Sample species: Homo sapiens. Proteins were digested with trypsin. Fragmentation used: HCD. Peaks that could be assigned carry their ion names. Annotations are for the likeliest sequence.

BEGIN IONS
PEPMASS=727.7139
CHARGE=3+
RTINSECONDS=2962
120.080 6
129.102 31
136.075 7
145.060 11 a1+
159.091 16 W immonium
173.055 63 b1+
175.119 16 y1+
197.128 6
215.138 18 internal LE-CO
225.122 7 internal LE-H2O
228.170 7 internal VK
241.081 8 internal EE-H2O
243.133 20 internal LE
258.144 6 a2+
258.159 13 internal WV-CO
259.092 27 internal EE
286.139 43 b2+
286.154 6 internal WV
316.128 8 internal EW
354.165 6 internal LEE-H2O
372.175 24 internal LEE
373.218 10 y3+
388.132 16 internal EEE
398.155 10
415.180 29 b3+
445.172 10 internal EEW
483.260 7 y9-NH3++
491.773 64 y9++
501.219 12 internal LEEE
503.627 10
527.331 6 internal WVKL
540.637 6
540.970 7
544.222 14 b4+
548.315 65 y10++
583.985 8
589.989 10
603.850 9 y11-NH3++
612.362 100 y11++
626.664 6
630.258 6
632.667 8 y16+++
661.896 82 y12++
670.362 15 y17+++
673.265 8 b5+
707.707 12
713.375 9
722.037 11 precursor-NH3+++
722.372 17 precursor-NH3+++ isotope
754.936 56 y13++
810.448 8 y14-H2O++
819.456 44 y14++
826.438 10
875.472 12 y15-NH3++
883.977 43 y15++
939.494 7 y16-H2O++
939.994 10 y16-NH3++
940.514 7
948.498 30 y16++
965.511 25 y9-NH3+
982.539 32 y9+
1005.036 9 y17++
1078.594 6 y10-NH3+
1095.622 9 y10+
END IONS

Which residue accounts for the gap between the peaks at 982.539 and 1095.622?
The gap equals 113.083 and corresponds to leucine or isoleucine (L/I), which has a residue mass of 113.084.

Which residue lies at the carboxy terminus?
Residue: arginine (R).

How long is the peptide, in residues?
Residues: 18.

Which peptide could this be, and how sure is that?
[Carbamyl]-ELEEEWVKLPTSAPRPTR
Chance of being right: 99%